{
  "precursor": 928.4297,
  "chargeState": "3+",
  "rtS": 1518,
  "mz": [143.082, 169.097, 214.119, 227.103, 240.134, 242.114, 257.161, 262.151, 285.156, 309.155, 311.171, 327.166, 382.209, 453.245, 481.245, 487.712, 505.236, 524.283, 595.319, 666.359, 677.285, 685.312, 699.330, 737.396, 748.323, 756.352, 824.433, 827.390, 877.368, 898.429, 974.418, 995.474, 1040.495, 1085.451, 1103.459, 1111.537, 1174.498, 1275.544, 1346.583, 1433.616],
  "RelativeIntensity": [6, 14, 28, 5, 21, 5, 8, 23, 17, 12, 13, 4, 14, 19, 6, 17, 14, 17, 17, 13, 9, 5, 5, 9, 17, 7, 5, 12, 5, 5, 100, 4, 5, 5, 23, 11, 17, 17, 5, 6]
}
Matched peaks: 974.418 = y9, 214.119 = b3, 1103.459 = y10, 262.151 = y2, 240.134 = internal AAP, 453.245 = b6, 487.712 = y9^2, 1174.498 = y11, 524.283 = b7, 748.323 = y7, 1275.544 = y12, 595.319 = b8, 285.156 = b4, 505.236 = y4, 169.097 = internal AP, 382.209 = b5, 311.171 = internal AAAP, 666.359 = b9, 1111.537 = b14, 677.285 = y6, 737.396 = b10, 257.161 = a4, 143.082 = b2, 1433.616 = y14, 877.368 = y8, 227.103 = internal EP, 1085.451 = y10-H2O, 1040.495 = b13, 1346.583 = y13, 824.433 = b11, 327.166 = internal PAAS
Interpretation: AAAAPAAAAASSEAPAASATAEPEAGDQDSR
Confidence: almost certain, 99%
PTMs: none | Elemental formula: C112H179N35O48 | Monoisotopic mass: 2782.2642 Da | Observed mass: 2782.267 Da

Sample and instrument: Fragmentation = HCD. Sample: chemically synthesised peptides.